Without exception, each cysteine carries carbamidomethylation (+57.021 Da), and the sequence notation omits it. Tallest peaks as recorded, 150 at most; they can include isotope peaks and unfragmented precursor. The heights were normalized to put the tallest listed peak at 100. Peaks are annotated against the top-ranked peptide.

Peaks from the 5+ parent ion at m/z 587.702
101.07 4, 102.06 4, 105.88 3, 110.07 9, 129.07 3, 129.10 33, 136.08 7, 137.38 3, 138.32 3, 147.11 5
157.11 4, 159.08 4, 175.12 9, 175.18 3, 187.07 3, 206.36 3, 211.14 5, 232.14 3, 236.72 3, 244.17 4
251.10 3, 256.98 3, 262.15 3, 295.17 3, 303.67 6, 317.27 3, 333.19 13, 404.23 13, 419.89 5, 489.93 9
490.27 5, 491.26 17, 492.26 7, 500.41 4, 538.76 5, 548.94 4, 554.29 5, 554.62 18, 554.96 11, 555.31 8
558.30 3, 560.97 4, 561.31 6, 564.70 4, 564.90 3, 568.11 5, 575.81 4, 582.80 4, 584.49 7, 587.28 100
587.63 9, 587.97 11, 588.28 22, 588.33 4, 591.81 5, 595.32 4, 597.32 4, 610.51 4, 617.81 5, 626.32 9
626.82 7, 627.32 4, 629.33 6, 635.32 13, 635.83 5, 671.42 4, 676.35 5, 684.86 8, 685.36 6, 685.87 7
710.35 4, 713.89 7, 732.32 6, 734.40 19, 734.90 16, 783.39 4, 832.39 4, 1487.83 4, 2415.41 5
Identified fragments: no assignments
Putative peptide: unknown
Neutral mass: 2933.474 Da

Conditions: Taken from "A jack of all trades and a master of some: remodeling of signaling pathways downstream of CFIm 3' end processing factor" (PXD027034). This sample is of Homo sapiens origin. Sample details: material: cultured cells (cell line). These spectra were measured on Q Exactive HF. The fragment scans are low resolution (about ±0.5 m/z).